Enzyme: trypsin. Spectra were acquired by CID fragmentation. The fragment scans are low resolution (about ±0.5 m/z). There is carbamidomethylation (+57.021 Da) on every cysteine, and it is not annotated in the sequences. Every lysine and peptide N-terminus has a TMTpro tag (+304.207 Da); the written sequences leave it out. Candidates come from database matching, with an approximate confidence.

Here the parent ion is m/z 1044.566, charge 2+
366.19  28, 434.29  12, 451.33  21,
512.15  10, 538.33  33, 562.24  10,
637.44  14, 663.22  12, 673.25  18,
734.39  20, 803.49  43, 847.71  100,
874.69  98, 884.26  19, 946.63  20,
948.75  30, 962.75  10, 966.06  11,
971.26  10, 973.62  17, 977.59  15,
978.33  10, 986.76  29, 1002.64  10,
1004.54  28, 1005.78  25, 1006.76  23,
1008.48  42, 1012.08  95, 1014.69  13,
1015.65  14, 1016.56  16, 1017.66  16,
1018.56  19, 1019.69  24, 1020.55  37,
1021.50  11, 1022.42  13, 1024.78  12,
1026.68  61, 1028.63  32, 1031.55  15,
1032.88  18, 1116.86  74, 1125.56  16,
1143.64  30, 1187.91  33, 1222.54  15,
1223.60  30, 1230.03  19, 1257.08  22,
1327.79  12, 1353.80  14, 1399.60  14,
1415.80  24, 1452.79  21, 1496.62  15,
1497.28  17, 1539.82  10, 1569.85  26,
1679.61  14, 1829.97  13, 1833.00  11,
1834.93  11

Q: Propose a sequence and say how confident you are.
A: EQTAS[Phospho]APATPLVSK
Estimated confidence: confident

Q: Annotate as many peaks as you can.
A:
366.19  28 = ?, 434.29  12 = b1, 451.33  21 = y1,
512.15  10 = ?, 538.33  33 = y2, 562.24  10 = b2,
637.44  14 = y3, 663.22  12 = ?, 673.25  18 = ?,
734.39  20 = b4, 803.49  43 = b5-H3PO4, 847.71  100 = y5,
874.69  98 = b6-H3PO4, 884.26  19 = ?, 946.63  20 = ?,
948.75  30 = y6, 962.75  10 = ?, 966.06  11 = ?,
971.26  10 = ?, 973.62  17 = ?, 977.59  15 = ?,
978.33  10 = ?, 986.76  29 = ?, 1002.64  10 = ?,
1004.54  28 = ?, 1005.78  25 = ?, 1006.76  23 = ?,
1008.48  42 = ?, 1012.08  95 = ?, 1014.69  13 = ?,
1015.65  14 = ?, 1016.56  16 = ?, 1017.66  16 = ?,
1018.56  19 = ?, 1019.69  24 = y7, 1020.55  37 = ?,
1021.50  11 = ?, 1022.42  13 = ?, 1024.78  12 = ?,
1026.68  61 = ?, 1028.63  32 = ?, 1031.55  15 = ?,
1032.88  18 = ?, 1116.86  74 = y8, 1125.56  16 = ?,
1143.64  30 = b9-H3PO4, 1187.91  33 = y9, 1222.54  15 = ?,
1223.60  30 = b9-H2O, 1230.03  19 = ?, 1257.08  22 = y10-H3PO4,
1327.79  12 = y11-H3PO4, 1353.80  14 = b11-H3PO4, 1399.60  14 = ?,
1415.80  24 = ?, 1452.79  21 = b12-H3PO4, 1496.62  15 = ?,
1497.28  17 = ?, 1539.82  10 = b13-H3PO4, 1569.85  26 = ?,
1679.61  14 = ?, 1829.97  13 = ?, 1833.00  11 = ?,
1834.93  11 = ?

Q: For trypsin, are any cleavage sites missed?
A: There are none.

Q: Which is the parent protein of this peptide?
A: Cordon-bleu protein-like 1 (Cobll1, Q3UMF0), residues 296 to 309.